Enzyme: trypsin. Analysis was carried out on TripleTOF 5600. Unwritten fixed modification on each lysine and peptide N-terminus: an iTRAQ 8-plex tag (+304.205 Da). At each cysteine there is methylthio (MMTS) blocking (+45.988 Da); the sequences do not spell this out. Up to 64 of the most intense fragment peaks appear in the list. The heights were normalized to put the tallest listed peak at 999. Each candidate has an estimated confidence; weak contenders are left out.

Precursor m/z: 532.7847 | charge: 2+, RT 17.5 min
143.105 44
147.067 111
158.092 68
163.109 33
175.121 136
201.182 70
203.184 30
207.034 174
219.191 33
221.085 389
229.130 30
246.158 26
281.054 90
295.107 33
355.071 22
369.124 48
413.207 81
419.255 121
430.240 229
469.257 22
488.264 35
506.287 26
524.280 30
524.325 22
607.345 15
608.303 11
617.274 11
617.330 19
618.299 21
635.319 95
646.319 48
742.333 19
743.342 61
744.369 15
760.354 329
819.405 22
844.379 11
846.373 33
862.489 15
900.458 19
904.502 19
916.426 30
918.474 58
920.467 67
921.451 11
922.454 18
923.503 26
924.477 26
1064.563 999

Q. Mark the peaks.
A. y1 = 175.121, y2 = 246.158, y4 = 430.240, y6 = 646.319, b1 = 419.255, b2 = 506.287, b3 = 635.319, b5 = 819.405, y1-NH3 = 158.092, y2-NH3 = 229.130, y4-NH3 = 413.207, b3-H2O = 617.330, b3-NH3 = 618.299, a3 = 607.345, parent-NH3++ = 524.280, parent = 1064.563

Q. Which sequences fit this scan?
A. NSEPSAR - 0.95

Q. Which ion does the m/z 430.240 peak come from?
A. At m/z 430.240: y4, corresponding to the last 4 residues (PSAR), charge 1+.

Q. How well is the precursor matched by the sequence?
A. Calculation gives m/z 532.7855, hence an error of -1.5 ppm.

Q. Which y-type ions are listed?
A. y1, y2, y4 and y6.

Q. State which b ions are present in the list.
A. b1, b2, b3 and b5.